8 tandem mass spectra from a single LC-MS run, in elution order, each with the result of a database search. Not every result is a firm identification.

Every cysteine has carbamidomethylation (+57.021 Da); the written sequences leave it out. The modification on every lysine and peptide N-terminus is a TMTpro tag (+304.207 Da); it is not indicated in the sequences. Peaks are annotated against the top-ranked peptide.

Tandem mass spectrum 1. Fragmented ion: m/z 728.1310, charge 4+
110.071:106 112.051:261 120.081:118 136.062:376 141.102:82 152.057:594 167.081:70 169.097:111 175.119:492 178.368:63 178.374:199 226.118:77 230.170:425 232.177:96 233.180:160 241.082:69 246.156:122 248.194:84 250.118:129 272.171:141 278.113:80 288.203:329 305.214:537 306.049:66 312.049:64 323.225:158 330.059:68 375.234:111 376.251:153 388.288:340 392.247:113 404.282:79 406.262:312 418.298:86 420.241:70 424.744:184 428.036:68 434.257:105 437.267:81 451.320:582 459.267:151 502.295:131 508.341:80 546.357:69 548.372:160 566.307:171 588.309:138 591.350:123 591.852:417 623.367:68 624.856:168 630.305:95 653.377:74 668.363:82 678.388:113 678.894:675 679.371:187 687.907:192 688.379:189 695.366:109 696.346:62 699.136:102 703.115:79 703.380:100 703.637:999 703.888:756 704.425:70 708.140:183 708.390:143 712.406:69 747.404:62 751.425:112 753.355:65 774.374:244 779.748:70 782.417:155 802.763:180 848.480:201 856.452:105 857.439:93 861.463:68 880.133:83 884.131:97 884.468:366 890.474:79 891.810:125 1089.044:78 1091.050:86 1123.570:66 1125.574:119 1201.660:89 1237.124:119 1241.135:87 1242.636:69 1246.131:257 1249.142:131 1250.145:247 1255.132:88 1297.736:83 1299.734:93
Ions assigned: y1+ 175.119; y2+ 288.203; cleaved tag 305.214; b1+ 406.262; y4+ 459.267; y5+ 588.309; b6-H3PO4++ 624.856; y9++ 668.363; parent-H3PO4++++ 703.637; parent-H3PO4++++ 13C 703.888; y14+++ 747.404; y7+ 774.374; y11++ 782.417
Possible sequences:
1. TPS(+79.97)KEDVEKEGEENGLR (prob. 0.95)
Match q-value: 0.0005
Protein: R3H domain-containing protein 2 (R3hdm2, Q80TM6)
Order not shown by the fragments: P2-S3, K4-D6, V7-E8, K9-E10, G11-E12, N14-G15

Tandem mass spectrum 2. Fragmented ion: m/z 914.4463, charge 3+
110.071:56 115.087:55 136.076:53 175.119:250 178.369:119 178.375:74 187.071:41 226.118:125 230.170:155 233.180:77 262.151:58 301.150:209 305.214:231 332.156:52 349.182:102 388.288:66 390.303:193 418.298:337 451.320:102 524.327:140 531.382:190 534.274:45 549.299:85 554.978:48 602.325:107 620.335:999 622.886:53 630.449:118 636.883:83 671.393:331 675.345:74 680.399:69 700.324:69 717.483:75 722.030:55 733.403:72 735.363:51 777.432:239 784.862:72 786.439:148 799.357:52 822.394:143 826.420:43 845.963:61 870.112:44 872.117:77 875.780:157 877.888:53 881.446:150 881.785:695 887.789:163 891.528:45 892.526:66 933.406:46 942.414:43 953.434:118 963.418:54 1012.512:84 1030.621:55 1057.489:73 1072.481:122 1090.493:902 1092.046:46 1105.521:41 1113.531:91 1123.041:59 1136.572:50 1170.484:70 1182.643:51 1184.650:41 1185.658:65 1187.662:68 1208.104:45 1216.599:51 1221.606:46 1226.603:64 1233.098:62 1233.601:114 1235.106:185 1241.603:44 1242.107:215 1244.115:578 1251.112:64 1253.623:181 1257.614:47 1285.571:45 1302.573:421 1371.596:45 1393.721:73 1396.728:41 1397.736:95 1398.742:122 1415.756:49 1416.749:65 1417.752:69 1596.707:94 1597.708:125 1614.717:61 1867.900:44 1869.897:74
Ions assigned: imm. H 110.071; y1+ 175.119; internal DA 187.071; internal PQ 226.118; y2+ 262.151; cleaved tag 305.214; y3-NH3+ 332.156; y3+ 349.182; a1+ 390.303; b1+ 418.298; b7++ 524.327; b2+ 531.382; y5+ 549.299; y6-H2O+ 602.325; y6+ 620.335; b3+ 630.449; b9++ 636.883; b10-H3PO4++ 671.393; b4+ 717.483; y7+ 735.363; b12-H3PO4++ 777.432; y8+ 822.394; b12++ 826.420; b13-H3PO4++ 845.963; parent-H3PO4+++ 881.785; y9+ 953.434; b16-H3PO4++ 1012.512; b7-NH3+ 1030.621; y10-H2O+ 1072.481; y10+ 1090.493; y21-H3PO4++ 1113.531; y12+ 1302.573; y13-H3PO4+ 1371.596; y15-H3PO4+ 1596.707; y15-H3PO4+ 13C 1597.708
Possible sequences:
1. ILVSSSRPQS(+79.97)PDHMSDASISSR (prob. 0.99)
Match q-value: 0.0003
Protein: Capping protein inhibiting regulator of actin like (Cracdl, E9Q3M9)
Order not shown by the fragments: S5-R7, P8-Q9, P11-D12, S18-I19

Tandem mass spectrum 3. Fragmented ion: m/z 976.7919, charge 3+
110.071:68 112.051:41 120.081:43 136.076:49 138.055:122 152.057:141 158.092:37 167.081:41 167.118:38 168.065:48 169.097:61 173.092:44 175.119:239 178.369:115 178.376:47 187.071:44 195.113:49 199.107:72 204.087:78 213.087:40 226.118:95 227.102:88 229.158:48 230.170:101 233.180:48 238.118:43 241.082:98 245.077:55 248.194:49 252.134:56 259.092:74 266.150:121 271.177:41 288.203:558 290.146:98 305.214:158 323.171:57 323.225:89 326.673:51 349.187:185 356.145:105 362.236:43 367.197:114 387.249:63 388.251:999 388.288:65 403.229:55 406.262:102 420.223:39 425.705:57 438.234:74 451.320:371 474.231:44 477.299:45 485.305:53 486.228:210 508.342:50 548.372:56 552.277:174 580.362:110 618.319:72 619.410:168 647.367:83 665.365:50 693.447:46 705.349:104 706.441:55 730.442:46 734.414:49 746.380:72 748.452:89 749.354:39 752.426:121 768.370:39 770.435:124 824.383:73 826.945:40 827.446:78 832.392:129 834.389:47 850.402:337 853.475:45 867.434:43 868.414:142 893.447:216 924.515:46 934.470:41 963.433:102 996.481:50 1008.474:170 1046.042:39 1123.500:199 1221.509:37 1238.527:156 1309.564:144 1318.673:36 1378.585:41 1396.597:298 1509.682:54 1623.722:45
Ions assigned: imm. F 120.081; y1-NH3+ 158.092; y1+ 175.119; internal PPA 266.150; y2-NH3+ 271.177; y2+ 288.203; cleaved tag 305.214; internal TPPA 367.197; y3+ 403.229; internal PPATA 438.234; b2-H3PO4+ 485.305; b1+ 486.228; internal PPATAN 552.277; y5+ 618.319; y6+ 746.380; b4-H2O+ 749.354; b5-H3PO4+ 770.435; b5-H2O+ 850.402; b5+ 868.414; y7+ 893.447; y8+ 1008.474; y9+ 1123.500; y10-NH3+ 1221.509; y10+ 1238.527; y11+ 1309.564; y12-H2O+ 1378.585; y12+ 1396.597; y13+ 1509.682; y14+ 1623.722
Possible sequences:
1. T(+79.97)PPSTPPATANLSADDDFQNTDLR (prob. 0.95)
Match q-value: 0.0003
Protein: Deoxynucleoside triphosphate triphosphohydrolase SAMHD1 (Samhd1, Q60710)
Order not shown by the fragments: P2-T5, P6-A10, N20-T21

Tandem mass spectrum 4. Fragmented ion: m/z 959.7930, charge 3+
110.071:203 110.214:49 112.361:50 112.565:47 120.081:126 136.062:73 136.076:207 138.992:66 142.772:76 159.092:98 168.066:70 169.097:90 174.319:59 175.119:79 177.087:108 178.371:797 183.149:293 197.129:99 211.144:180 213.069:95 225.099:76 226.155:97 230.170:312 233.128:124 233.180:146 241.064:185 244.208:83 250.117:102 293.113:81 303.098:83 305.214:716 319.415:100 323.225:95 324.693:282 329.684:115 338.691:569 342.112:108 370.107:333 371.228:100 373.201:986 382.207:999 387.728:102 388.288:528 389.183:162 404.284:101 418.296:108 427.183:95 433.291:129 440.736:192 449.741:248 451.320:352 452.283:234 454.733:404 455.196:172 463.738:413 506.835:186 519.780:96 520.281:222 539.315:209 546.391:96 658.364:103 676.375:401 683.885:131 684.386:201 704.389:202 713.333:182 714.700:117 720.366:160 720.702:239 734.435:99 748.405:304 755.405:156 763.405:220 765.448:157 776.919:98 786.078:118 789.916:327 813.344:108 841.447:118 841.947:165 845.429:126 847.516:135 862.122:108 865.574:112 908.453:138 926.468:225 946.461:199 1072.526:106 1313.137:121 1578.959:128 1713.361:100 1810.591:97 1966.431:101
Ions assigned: imm. H 110.071; imm. F 120.081; imm. Y 136.076; y2+ 177.087; cleaved tag 305.214; b3-H2O++ 329.684; b3++ 338.691; b4-H2O++ 373.201; b4++ 382.207; b1+ 452.283; b5-H2O++ 454.733; b5++ 463.738; b6++ 520.281; b2+ 539.315; b3-H2O+ 658.364; b3+ 676.375; b10-H3PO4++ 713.333; internal TEAK 734.435; b4+ 763.405; b5-H2O+ 908.453; b5+ 926.468
Possible sequences:
1. FSHSYLS(+79.97)DSDTEAKLTETSA (prob. 0.50)
2. FSHSYLSDS(+79.97)DTEAKLTETSA (prob. 0.35)
Same sequence; the site is what is uncertain.
Protein: Unconventional myosin-XVIIIa (Myo18a, Q9JMH9)

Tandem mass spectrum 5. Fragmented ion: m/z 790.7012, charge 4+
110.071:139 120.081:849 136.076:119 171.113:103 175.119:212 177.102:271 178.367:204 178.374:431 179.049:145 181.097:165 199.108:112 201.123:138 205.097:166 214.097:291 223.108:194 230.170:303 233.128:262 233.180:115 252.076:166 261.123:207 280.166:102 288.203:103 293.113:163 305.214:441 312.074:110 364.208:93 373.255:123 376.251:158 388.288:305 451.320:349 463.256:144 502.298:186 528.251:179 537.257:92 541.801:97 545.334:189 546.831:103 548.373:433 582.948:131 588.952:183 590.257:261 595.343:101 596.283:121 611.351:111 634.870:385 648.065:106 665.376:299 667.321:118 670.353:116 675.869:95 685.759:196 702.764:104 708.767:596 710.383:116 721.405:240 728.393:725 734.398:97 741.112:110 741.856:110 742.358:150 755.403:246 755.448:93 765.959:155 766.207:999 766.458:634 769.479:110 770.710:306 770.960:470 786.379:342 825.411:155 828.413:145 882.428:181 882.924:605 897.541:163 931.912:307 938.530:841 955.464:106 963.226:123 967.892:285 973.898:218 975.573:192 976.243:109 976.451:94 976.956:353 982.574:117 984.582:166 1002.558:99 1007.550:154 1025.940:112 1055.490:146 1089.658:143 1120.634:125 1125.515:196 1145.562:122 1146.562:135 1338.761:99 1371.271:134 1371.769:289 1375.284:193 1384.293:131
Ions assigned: y1+ 175.119; cleaved tag 305.214; y3+ 373.255; y4+ 502.298; b6++ 634.870; b9+++ 648.065; b10+++ 685.759; y6-H2O+ 710.383; b4+ 721.405; y6+ 728.393; b8++ 755.448; parent-H3PO4++++ 766.207; parent-H3PO4++++ 13C 766.458; y13-H3PO4++ 897.541; y8+ 938.530; y9-H3PO4+ 1007.550; y10-H3PO4+ 1120.634
Possible sequences:
1. TSIDKDIQKLS(+79.97)PIPEEVVR (prob. 0.99)
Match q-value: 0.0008
Protein: Remodeling and spacing factor 1 (Rsf1, E9PWW9)
Order not shown by the fragments: T1-D4, K5-D6, I7-Q8, P12-I13, P14-E15

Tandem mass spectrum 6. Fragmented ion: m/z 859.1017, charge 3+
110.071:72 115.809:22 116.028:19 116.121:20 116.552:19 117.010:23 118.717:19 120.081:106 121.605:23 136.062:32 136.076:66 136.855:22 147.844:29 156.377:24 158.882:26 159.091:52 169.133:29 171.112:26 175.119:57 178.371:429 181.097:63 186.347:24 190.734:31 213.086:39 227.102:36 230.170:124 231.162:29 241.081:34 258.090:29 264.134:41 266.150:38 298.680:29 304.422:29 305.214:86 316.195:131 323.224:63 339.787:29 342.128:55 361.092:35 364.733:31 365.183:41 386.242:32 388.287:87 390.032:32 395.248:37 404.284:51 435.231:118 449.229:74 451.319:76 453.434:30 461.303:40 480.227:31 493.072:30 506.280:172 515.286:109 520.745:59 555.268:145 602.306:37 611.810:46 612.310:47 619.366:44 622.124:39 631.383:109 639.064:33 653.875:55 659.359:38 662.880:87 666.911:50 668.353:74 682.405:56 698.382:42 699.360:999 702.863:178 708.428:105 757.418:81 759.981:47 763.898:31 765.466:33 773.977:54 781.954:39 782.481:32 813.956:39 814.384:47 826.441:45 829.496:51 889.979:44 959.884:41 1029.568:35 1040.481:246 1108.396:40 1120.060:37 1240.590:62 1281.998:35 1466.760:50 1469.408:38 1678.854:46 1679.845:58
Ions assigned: internal LG 171.112; y1+ 175.119; internal PD 213.086; internal PE 227.102; b1++ 231.162; internal PC 258.090; internal PAP 266.150; cleaved tag 305.214; b3-H3PO4++ 316.195; internal PED 342.128; b3++ 365.183; b5++ 449.229; b7-H3PO4++ 506.280; y9++ 520.745; b7++ 555.268; y5+ 602.306; b8++ 611.810; b8++ 13C 612.310; b9-H3PO4++ 619.366; b3-H3PO4+ 631.383; b10-H3PO4++ 662.880; b9++ 668.353; y6+ 699.360; b10-H2O++ 702.863; y7+ 814.384; parent-H3PO4+++ 826.441; b14-H3PO4++ 889.979; y9+ 1040.481; y11+ 1240.590; y13+ 1466.760; y15+ 1678.854; y15+ 13C 1679.845
Possible sequences:
1. RTS(+79.97)PAPDILSLPEDPCLGPR (prob. 0.90)
2. RT(+79.97)SPAPDILSLPEDPCLGPR (prob. 0.10)
Same sequence; the site is what is uncertain.
Protein: Capping protein, Arp2/3 and myosin-I linker protein 2 (Carmil2, Q3V3V9)
Order not shown by the fragments: T2-S3, P4-A5, P6-D7, S10-L11, P12-E13, C16-P19

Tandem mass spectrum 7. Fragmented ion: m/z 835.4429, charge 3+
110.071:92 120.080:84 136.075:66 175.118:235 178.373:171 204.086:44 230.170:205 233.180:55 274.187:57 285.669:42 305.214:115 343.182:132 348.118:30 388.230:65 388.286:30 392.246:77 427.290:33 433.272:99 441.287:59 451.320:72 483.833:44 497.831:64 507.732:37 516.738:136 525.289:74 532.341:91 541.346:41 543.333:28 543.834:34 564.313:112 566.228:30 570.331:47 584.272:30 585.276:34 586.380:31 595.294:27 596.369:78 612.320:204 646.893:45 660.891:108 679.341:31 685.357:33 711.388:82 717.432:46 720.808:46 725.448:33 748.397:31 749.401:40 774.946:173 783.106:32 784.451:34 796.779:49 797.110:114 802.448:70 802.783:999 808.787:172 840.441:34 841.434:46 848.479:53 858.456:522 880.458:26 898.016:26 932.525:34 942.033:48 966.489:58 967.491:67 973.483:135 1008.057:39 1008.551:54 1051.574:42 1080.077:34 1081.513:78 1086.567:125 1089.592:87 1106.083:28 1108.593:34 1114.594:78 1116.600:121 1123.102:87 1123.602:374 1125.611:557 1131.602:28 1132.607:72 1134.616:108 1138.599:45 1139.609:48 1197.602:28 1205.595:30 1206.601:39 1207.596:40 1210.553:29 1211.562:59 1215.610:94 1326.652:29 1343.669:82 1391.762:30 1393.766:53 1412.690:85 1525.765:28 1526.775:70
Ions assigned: imm. H 110.071; imm. F 120.080; y1+ 175.118; y2+ 274.187; cleaved tag 305.214; y3+ 388.230; b1+ 392.246; b3++ 441.287; b4++ 497.831; y4+ 525.289; b5-H3PO4++ 532.341; y5-NH3+ 595.294; b6-H3PO4++ 596.369; y5+ 612.320; b7-H3PO4++ 660.891; y6+ 711.388; b8-H3PO4++ 717.432; b9-H3PO4++ 774.946; parent-H3PO4+++ 802.783; y7-H2O+ 840.441; y7-NH3+ 841.434; b10-H3PO4++ 848.479; y7+ 858.456; b11-H3PO4++ 898.016; y8+ 973.483; y15-H3PO4++ 1008.057; y15-H3PO4++ 13C 1008.551; y9+ 1086.567; y10-H2O+ 1197.602; y10+ 1215.610; y11-NH3+ 1326.652; y11+ 1343.669; y12-H3PO4+ 1412.690; y13-H3PO4+ 1525.765
Possible sequences:
1. SGKLS(+79.97)QELDFVSHNVR (prob. 0.99)
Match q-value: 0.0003
Protein: Nucleobindin-1 (Nucb1, Q02819)
Order not shown by the fragments: G2-K3

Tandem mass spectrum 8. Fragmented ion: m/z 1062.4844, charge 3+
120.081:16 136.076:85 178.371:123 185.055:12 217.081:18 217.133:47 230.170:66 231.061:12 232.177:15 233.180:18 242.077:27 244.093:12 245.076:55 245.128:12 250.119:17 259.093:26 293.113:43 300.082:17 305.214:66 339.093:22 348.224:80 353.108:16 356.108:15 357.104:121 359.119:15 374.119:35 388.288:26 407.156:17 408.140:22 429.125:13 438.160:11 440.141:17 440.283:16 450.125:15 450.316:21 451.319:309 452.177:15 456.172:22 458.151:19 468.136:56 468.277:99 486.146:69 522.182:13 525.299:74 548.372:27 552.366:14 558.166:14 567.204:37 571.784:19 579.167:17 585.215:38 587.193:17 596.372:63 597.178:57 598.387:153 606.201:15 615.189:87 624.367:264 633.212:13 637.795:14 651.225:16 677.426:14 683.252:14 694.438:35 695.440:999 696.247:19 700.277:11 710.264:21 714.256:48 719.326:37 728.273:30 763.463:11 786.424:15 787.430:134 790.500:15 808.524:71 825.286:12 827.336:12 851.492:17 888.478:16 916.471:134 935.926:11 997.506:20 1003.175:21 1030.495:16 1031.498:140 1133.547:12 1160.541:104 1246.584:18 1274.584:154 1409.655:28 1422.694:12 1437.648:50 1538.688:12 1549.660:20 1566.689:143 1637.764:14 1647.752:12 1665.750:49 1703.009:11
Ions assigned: imm. F 120.081; imm. Y 136.076; internal ED-CO 217.081; internal PF-CO 217.133; internal DD 231.061; internal EN 244.093; internal ED 245.076; internal PF 245.128; internal EE 259.093; internal YE 293.113; cleaved tag 305.214; y3++ 348.224; internal EDE-H2O 356.108; internal DEN 359.119; internal EDE 374.119; internal ENY 407.156; internal YED 408.140; a1+ 440.283; y1+ 451.319; b1+ 468.277; internal DENY 522.182; b2+ 525.299; a3+ 596.372; y2+ 598.387; b3+ 624.367; y3-H2O+ 677.426; y3+ 695.440; b4+ 787.430; y4+ 808.524; a5+ 888.478; b5+ 916.471; b6+ 1031.498; b7+ 1160.541; a8+ 1246.584; b8+ 1274.584; a9+ 1409.655; y10-H3PO4+ 1422.694; b9+ 1437.648; a10+ 1538.688; b10-NH3+ 1549.660; b10+ 1566.689; a11+ 1637.764; b11-H2O+ 1647.752; b11+ 1665.750
Possible sequences:
1. YGVYEDENYEVGS(+79.97)DDEEIPFK (prob. 0.99)
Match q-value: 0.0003
Protein: Ring finger protein 113A1 (Rnf113a1, Q8R3P8)
Order not shown by the fragments: G12-E17

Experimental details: The biological material was derived from Mus musculus. Sample conditions: material: pancreas tissue; extract: phosphopeptide enrichment (Fe-NTA). The protein sample was treated with trypsin for digestion. Instrument: Orbitrap Fusion Lumos; fragmentation: HCD.